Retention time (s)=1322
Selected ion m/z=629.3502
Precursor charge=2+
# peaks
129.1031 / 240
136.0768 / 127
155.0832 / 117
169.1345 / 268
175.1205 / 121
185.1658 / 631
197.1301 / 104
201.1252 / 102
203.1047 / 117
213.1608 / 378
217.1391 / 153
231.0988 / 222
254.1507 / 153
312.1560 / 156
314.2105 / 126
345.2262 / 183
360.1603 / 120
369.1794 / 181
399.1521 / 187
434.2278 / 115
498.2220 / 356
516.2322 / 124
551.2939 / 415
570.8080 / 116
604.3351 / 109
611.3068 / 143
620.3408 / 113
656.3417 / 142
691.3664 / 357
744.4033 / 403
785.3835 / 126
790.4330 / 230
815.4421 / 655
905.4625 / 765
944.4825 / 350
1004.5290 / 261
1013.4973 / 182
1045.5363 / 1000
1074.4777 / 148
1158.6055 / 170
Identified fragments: 175.1205 -> y1+; 185.1658 -> a2+; 203.1047 -> int TE-CO; 213.1608 -> b2+; 231.0988 -> int TE; 314.2105 -> b3+; 345.2262 -> y3+; 570.8080 -> y11-H2O++; 611.3068 -> b6-NH3+; 620.3408 -> precursor-H2O++; 744.4033 -> y7+; 815.4421 -> y8+; 944.4825 -> y9+; 1045.5363 -> y10+; 1158.6055 -> y11+
Candidate sequences:
  VLTEANGLDGLR: 0.99
Modifications: none; Molecular formula: C53H92N16O19; Calculated monoisotopic mass: 1256.6725 Da; Precursor mass error: +10.6 ppm; Backbone bonds with an ion: 7 of 11; Protein's organism: Acididesulfobacillus acetoxydans; Precursor neutral mass: 1256.686 Da

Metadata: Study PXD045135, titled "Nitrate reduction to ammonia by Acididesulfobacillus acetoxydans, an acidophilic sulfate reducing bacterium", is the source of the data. Sample species: Acididesulfobacillus acetoxydans. Sample details: strain: DSM 29876; material: cells; medium: anoxic basal medium with glycerol and yeast extract; time: mid-exponential phase; treatment: nitrate as electron acceptor (20 mM nitrate). Proteins were proteolysed with trypsin. The instrument in this experiment was Orbitrap Exploris 480; ions were fragmented by HCD.